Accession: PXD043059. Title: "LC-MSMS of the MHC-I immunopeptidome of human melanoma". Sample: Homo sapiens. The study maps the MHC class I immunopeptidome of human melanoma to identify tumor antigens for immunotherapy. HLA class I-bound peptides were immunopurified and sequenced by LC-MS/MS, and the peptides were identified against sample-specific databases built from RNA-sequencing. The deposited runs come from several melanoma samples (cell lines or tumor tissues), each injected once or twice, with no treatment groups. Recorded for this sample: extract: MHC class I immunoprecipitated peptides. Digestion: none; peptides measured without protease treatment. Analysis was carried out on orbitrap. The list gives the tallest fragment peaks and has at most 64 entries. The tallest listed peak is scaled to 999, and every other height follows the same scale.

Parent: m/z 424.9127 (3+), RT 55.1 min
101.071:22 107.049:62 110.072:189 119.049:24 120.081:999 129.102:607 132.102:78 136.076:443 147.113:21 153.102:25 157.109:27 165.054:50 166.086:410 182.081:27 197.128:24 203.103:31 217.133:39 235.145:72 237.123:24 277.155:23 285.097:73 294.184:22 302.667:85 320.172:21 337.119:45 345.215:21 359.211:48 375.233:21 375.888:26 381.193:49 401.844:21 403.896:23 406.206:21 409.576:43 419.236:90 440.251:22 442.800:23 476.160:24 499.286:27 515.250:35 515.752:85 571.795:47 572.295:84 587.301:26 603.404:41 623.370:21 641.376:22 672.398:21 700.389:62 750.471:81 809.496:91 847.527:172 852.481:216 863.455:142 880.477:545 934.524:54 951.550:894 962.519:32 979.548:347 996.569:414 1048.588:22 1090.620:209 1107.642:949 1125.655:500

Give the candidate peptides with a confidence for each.
RYQRLYVKF (99%)

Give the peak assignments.
120.081 → F immonium
1107.642 → b8
951.550 → a7
880.477 → b6
136.076 → Y immonium
166.086 → y1
979.548 → b7
852.481 → a6
1090.620 → b8-NH3
863.455 → b6-NH3
419.236 → parent-NH3³⁺
302.667 → b4²⁺
700.389 → b5-NH3
359.211 → b5²⁺
962.519 → b7-NH3
587.301 → b4-NH3
197.128 → y3²⁺
277.155 → y2-NH3
101.071 → Q immonium
294.184 → y2
320.172 → b2

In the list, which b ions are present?
b2, b4, b5, b6, b7 and b8.

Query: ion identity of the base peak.
m/z 120.081 = F immonium; the immonium ion of phenylalanine.

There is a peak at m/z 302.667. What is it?
The annotation at m/z 302.667 is b4²⁺, which stands for the first 4 residues (RYQR), charge 2+.